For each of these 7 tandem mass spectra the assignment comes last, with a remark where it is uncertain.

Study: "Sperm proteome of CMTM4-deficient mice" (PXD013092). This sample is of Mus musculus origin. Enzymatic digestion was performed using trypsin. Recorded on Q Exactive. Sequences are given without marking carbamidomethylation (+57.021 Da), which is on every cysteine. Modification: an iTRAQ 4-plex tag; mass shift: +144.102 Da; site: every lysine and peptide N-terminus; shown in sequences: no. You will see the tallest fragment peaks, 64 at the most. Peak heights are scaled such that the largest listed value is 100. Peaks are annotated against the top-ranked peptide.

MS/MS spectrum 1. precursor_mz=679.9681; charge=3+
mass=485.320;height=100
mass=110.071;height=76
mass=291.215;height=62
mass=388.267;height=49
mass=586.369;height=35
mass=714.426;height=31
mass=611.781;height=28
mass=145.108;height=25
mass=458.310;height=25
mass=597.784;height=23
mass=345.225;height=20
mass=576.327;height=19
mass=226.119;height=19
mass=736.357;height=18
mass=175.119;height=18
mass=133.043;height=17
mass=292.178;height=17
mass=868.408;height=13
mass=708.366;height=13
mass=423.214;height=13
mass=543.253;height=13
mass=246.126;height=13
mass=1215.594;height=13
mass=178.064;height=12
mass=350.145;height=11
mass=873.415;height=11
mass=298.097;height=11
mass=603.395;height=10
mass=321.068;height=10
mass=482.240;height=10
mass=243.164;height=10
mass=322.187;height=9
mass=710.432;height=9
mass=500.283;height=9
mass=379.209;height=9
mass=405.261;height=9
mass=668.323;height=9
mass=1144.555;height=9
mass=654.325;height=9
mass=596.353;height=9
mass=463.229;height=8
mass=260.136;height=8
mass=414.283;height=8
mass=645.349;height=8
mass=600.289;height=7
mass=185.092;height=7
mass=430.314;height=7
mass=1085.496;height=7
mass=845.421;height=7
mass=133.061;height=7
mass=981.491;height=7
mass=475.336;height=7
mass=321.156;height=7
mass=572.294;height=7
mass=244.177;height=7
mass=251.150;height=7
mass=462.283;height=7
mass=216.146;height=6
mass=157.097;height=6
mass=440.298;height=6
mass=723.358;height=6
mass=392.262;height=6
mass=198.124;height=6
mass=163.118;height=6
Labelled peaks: 110.071 imm(H), 133.043 imm(C(cam)), 133.061 y1, 145.108 tag ion, 292.178 b1, 350.145 internal HPD, 405.261 b2, 462.283 b3, 463.229 internal PDHL, 543.253 b8^2, 576.327 b4, 600.289 internal PDHLH, 611.781 b9^2, 668.323 b10^2, 708.366 a5, 736.357 b5, 845.421 a6, 873.415 b6, 1085.496 b8
First choice: FIGNCHPDHLHCCIN, probability 0.99
Modifications: only the fixed ones
Calculated monoisotopic mass: 2036.8889 Da
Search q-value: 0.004
Residues whose order the peaks leave open: P7-D8, H11-I14

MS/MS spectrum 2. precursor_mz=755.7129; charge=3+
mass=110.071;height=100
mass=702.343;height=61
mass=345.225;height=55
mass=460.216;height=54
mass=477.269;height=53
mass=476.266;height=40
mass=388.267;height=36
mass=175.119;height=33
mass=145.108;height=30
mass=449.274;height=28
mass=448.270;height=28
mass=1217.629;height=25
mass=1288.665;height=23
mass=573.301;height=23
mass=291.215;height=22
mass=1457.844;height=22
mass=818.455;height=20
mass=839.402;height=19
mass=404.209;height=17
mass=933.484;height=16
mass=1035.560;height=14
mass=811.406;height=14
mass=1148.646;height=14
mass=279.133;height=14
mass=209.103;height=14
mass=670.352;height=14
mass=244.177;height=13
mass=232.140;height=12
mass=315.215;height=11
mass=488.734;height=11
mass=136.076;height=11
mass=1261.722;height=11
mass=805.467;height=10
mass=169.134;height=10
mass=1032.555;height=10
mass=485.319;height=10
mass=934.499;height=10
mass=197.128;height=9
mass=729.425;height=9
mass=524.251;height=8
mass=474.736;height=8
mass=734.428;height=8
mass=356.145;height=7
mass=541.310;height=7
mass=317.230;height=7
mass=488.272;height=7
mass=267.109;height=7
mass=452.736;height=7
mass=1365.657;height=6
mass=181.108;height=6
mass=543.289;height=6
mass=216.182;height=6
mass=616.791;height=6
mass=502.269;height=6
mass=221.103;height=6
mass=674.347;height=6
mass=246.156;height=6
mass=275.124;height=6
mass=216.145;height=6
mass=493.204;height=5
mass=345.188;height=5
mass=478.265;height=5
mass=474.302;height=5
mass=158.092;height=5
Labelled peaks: 110.071 imm(H), 145.108 tag ion, 158.092 y1-17, 175.119 y1, 216.145 b1, 345.188 b2, 460.216 b3, 474.302 y4, 488.734 b7^2, 524.251 b8^2, 573.301 b4, 616.791 b10^2, 674.347 a5, 702.343 b5, 811.406 a6, 818.455 y7, 839.402 b6, 933.484 y8, 1032.555 y9, 1217.629 y11, 1288.665 y12
First choice: AEDIEHHAGQVDCALSLVR isolated at M+1, probability 0.99
Modifications: only the fixed ones
Calculated monoisotopic mass: 2263.1137 Da
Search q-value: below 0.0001
Residues whose order the peaks leave open: G9-Q10, C13-L15, S16-V18

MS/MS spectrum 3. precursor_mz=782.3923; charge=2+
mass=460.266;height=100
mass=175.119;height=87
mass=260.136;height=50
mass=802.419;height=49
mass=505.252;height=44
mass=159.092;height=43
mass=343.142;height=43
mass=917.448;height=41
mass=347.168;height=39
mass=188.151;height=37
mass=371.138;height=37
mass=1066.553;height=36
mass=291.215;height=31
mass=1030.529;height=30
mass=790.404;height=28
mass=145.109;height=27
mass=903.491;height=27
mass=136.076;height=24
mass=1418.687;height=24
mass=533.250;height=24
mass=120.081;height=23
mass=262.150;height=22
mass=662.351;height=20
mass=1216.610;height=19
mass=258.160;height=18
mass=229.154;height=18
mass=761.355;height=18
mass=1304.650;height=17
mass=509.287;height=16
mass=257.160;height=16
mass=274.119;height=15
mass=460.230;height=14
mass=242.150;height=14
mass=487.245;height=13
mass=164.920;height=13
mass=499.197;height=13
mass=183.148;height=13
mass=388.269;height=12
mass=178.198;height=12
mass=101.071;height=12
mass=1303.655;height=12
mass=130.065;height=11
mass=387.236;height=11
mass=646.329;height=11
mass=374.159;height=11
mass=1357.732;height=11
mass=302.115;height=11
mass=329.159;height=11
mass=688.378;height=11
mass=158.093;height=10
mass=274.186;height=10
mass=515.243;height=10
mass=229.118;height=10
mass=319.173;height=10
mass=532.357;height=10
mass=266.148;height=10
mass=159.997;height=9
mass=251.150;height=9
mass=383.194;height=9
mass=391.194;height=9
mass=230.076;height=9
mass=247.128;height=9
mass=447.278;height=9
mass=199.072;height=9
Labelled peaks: 145.109 tag ion, 158.093 y1-17, 159.092 imm(W), 175.119 y1, 229.118 internal LD, 230.076 internal DN, 257.160 y2-17, 260.136 b1, 274.119 internal SW, 274.186 y2, 302.115 internal DW, 319.173 a2, 329.159 b2-18, 347.168 b2, 460.266 y3, 505.252 a3, 533.250 b3, 646.329 b4, 688.378 y5, 761.355 b5, 802.419 y6, 917.448 y7, 1030.529 y8, 1216.610 y9
First choice: DSWLDNIDWVR isolated at M+1, probability 0.99
Modifications: only the fixed ones
Calculated monoisotopic mass: 1561.7647 Da
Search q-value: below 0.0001
Residues whose order the peaks leave open: I7-D8

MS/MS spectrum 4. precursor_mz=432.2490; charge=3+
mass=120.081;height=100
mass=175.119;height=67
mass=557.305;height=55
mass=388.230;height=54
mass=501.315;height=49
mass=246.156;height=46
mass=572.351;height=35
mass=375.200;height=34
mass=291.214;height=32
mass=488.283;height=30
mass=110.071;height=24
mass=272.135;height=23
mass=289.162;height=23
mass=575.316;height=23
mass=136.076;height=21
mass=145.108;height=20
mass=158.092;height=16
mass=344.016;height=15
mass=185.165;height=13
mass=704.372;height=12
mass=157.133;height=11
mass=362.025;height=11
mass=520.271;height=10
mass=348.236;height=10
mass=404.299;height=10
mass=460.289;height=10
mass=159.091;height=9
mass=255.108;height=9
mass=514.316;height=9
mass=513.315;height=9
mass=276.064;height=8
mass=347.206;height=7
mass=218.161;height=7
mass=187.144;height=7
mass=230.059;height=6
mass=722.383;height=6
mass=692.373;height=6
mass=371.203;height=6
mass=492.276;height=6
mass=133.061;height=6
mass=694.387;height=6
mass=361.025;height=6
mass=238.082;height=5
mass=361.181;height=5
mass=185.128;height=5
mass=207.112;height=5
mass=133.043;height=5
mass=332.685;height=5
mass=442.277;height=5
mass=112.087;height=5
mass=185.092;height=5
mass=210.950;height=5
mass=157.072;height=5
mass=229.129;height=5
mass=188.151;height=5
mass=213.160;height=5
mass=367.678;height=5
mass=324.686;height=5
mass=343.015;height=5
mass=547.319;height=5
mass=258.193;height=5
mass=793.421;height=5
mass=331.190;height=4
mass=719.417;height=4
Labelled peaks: 112.087 imm(R-17), 120.081 imm(F), 145.108 tag ion, 157.133 internal AL-28, 158.092 y1-17, 175.119 y1, 185.128 internal AL, 185.165 internal LV-28, 213.160 internal LV, 218.161 a1, 246.156 b1, 272.135 y2-17, 289.162 y2, 347.206 a2, 371.203 y3-17, 375.200 b2, 388.230 y3, 460.289 a3, 488.283 b3, 501.315 y4, 547.319 a4, 557.305 b4-18, 572.351 y5, 575.316 b4, 694.387 a5, 704.372 b5-18, 719.417 y6, 722.383 b5, 793.421 b6
First choice: TELSFALVNR isolated at M+1, probability 0.99
Modifications: only the fixed ones
Calculated monoisotopic mass: 1292.7210 Da
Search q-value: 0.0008
Residues whose order the peaks leave open: none

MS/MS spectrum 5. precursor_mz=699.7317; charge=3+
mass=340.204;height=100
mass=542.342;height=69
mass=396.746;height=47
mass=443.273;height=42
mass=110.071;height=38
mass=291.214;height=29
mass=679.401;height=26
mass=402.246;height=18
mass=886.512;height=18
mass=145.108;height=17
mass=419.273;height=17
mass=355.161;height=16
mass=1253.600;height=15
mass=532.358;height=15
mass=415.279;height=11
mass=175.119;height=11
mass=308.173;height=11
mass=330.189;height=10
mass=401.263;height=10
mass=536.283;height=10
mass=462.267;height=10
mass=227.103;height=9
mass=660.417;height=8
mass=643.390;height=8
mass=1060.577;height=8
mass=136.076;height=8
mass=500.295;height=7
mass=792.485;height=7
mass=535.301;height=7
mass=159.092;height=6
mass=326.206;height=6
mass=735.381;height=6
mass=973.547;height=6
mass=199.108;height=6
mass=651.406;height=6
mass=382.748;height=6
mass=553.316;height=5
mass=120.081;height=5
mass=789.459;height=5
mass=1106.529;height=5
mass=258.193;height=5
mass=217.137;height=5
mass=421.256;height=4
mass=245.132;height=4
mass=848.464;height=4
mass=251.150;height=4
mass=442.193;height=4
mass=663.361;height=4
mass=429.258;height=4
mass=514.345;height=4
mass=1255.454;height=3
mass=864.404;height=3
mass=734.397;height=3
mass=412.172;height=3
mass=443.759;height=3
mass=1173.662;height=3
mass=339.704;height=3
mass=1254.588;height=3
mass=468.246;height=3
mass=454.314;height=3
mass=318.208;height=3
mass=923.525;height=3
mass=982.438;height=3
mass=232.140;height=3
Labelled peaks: 110.071 imm(H), 145.108 tag ion, 199.108 internal PE-28, 217.137 internal LM-28, 227.103 internal PE, 245.132 internal LM, 251.150 internal HL, 291.214 y1, 330.189 b2, 340.204 b5^2, 355.161 internal PEQ, 396.746 b6^2, 401.263 y2-18, 402.246 y2-17, 415.279 a3, 419.273 y2, 442.193 internal SPEQ, 443.273 b3, 443.759 y6^2, 462.267 b7^2, 468.246 internal PEQI, 514.345 y3-18, 532.358 y3, 542.342 b4, 553.316 b9-18^2, 643.390 y4-17, 651.406 a5, 660.417 y4, 679.401 b5, 789.459 y5, 792.485 b6, 886.512 y6, 923.525 b7, 973.547 y7, 1060.577 y8, 1173.662 y9
First choice: ANIVHLMLSSPEQIQK isolated at M+1, probability 0.99
Modifications: only the fixed ones
Calculated monoisotopic mass: 2095.1703 Da
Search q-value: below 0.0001
Residues whose order the peaks leave open: A1-N2

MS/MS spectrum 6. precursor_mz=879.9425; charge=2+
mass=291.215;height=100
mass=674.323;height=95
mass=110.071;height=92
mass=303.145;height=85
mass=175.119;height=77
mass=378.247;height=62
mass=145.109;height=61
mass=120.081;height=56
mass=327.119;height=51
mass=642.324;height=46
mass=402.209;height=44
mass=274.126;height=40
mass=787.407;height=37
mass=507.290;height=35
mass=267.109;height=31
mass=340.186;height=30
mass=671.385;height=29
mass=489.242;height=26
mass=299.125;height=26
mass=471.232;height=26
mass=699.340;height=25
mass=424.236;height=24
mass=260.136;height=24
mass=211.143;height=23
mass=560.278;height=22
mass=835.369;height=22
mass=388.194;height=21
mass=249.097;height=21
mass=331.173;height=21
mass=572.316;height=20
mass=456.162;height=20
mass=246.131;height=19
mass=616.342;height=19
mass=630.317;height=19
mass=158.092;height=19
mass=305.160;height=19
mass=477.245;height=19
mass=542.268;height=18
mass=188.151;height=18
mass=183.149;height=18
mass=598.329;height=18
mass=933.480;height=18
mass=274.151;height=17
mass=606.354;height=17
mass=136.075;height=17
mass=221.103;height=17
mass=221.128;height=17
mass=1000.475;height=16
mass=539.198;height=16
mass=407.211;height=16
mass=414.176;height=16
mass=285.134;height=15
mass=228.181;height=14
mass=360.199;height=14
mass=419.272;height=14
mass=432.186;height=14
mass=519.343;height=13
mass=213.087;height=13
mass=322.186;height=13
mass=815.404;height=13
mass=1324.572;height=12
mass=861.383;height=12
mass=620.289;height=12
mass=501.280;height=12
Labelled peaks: 110.071 imm(H), 120.081 imm(F), 145.109 tag ion, 260.136 b1, 285.134 y2-18, 303.145 y2, 331.173 b2, 340.186 internal PLE, 402.209 b3, 414.176 y3-18, 432.186 y3, 471.232 b4-18, 477.245 internal PLEH, 489.242 b4, 542.268 b5-18, 560.278 b5, 642.324 y5, 674.323 b6, 787.407 b7, 1000.475 b10-18
First choice: N(+0.98)AASANISGSVPLEHF, probability 0.99
Modifications: deamidation on N1
Calculated monoisotopic mass: 1757.8706 Da
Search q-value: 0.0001
Residues whose order the peaks leave open: S8-V11, P12-L13, H15-F16

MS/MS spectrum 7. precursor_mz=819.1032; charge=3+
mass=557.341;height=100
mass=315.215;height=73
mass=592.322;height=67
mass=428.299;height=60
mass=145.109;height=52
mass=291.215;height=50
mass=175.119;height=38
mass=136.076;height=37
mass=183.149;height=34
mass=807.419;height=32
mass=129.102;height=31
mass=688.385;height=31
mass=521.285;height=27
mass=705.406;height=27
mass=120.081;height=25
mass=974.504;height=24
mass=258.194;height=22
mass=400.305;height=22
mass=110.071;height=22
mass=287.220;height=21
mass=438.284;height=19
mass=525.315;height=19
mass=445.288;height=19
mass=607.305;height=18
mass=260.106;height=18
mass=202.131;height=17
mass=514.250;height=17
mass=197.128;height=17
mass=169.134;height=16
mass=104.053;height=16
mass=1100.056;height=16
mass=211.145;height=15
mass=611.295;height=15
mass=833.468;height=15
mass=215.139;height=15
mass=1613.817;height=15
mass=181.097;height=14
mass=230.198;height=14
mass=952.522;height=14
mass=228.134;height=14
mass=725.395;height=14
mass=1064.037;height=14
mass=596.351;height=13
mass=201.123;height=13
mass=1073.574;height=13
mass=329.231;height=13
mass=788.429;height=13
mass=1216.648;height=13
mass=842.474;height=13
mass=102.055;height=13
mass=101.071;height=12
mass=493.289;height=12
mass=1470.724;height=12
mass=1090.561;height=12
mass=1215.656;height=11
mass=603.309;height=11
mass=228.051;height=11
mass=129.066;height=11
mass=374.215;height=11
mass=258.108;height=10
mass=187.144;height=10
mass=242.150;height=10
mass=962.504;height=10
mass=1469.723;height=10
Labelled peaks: 102.055 imm(E), 120.081 imm(F), 145.109 tag ion, 228.134 internal AVG, 230.198 a1, 242.150 internal AAV, 258.194 b1, 291.215 y1, 329.231 b2, 438.284 y2, 514.250 internal PITSD, 525.315 y3, 596.351 y4, 807.419 y15^2, 842.474 b7, 974.504 y8, 1064.037 y20^2, 1073.574 y9, 1090.561 y21-18^2, 1215.656 y11, 1613.817 y15
First choice: LAPITSDPTEAAAVGAVEASFK and a sodium ion in place of a proton (+21.982 Da), position not fixed by the fragments, probability 0.40